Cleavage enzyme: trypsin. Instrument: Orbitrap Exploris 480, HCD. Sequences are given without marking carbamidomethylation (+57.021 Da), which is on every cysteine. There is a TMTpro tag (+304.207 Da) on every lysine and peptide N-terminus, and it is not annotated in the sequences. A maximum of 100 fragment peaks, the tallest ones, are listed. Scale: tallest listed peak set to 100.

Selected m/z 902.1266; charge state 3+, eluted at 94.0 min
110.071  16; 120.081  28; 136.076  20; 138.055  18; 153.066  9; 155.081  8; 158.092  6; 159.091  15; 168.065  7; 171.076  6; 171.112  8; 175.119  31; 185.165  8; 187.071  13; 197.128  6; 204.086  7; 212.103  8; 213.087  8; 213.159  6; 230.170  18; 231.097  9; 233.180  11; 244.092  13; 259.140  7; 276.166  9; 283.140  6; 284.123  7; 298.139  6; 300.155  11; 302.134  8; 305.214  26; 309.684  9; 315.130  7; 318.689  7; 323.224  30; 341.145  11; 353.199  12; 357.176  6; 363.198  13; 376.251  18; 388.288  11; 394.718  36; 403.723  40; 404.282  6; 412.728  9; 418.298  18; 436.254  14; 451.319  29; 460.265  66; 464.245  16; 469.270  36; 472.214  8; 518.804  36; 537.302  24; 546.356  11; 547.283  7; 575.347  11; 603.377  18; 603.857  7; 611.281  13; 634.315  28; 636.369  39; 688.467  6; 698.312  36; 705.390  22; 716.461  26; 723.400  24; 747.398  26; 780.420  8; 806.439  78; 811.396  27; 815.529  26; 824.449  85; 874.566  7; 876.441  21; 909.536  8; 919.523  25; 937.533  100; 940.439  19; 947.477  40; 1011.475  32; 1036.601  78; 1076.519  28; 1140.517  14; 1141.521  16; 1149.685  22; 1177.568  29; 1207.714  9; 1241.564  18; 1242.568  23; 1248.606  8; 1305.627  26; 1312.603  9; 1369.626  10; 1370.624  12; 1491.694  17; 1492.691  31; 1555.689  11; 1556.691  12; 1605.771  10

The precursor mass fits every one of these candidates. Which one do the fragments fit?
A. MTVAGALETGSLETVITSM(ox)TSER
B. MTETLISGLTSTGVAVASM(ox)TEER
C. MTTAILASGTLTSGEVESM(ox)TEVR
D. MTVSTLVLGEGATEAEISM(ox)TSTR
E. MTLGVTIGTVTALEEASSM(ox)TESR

Option D, MTVSTLVLGEGATEAEISM(ox)TSTR. Matches among the b and y ions: 5 for A, 4 for B, 3 for C, 22 for D and 3 for E.

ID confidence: firm, 99%
Peak annotations: y1-NH3 = 158.092; int LG = 171.112; y1 = 175.119; int LV-CO = 185.165; int GE = 187.071; int TE-H2O = 213.087; int LV = 213.159; int TE = 231.097; int GEG = 244.092; y2-NH3 = 259.140; y2 = 276.166; int ATE-H2O = 284.123; int LGE = 300.155; int ATE = 302.134; whole tag = 305.214; int GEGA = 315.130; y6-NH3++ = 341.145; int LGEG = 357.176; y3 = 363.198; b1 = 436.254; y4 = 464.245; b2 = 537.302; y5-CH4SO = 547.283; y5 = 611.281; y6-CH4SO = 634.315; b3 = 636.369; y6 = 698.312; b4-H2O = 705.390; b4 = 723.400; y7-CH4SO = 747.398; b5-H2O = 806.439; y7 = 811.396; b5 = 824.449; y8-CH4SO = 876.441; a6 = 909.536; b6-H2O = 919.523; b6 = 937.533; y8 = 940.439; y9-CH4SO = 947.477; y9 = 1011.475; b7 = 1036.601; y10-CH4SO = 1076.519; y10 = 1140.517; y10 M+1 = 1141.521; b8 = 1149.685; y11-CH4SO = 1177.568; y11 = 1241.564; y11 M+1 = 1242.568; y12-CH4SO = 1248.606; y13-CH4SO = 1305.627; y12 = 1312.603; y13 = 1369.626; y13 M+1 = 1370.624; y15-CH4SO = 1491.694; y15 = 1555.689; y15 M+1 = 1556.691